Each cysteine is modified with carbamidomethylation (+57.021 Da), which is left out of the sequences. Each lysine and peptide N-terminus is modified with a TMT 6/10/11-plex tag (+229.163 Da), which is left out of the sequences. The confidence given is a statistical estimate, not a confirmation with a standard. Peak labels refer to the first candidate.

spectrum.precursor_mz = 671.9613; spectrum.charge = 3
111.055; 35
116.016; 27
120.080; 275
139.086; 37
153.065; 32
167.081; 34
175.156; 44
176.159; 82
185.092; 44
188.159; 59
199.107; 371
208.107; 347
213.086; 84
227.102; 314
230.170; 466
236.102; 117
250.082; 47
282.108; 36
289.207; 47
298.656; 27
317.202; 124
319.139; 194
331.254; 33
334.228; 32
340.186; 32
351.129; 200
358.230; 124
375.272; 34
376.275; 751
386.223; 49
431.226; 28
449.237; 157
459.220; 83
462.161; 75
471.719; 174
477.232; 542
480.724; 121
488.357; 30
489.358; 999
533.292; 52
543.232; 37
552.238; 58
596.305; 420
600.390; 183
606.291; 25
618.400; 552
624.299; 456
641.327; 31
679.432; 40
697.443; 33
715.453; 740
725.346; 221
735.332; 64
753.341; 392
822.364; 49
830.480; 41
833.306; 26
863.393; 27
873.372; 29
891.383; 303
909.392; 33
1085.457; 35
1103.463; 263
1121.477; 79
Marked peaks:
  376.275 y1 +K
  489.358 y2 +L
  618.400 y3 +E
  715.453 y4 +P
  358.230 y4^2+
  830.480 y5 +D
  317.202 b1 +S
  477.232 b2 +C
  624.299 b3 +F
  753.341 b4 +E
  600.390 y3-H2O
  697.443 y4-H2O
  459.220 b2-H2O
  606.291 b3-H2O
  735.332 b4-H2O
  822.364 b5-H3PO4
  289.207 a1
  449.237 a2
  596.305 a3
  725.346 a4
  185.092 PD-CO internal
  199.107 PE-CO internal
  213.086 PD internal
  227.102 PE internal
  340.186 PEL internal
  120.080 imm. F
  230.170 whole tag
Candidates:
1) SCFES(ph)S(ph)PDPELK - near certain, 99%
PTMs: phosphorylation on S5 and phosphorylation on S6 | Monoisotopic mass: 2012.8609 Da | Error: +0.6 ppm | Backbone bonds with an ion: 9 of 11 | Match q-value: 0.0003 | Protein: Serine/arginine repetitive matrix protein 2 (SRRM2, Q9UQ35) | Protein's organism: Homo sapiens | Order not fixed by the main ion series: S5-P7

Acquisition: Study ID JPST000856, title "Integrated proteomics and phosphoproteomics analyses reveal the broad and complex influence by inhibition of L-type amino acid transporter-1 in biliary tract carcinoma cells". Species of origin: Homo sapiens. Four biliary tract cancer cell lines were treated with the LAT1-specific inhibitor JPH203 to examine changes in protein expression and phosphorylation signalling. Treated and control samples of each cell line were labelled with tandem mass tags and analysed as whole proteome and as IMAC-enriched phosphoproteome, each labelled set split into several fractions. Recorded for this sample: strain: KKU-100; material: biliary tract cancer cells; extract: IMAC phosphopeptide enrichment. Proteolytic enzyme: trypsin. Spectra from Q Exactive.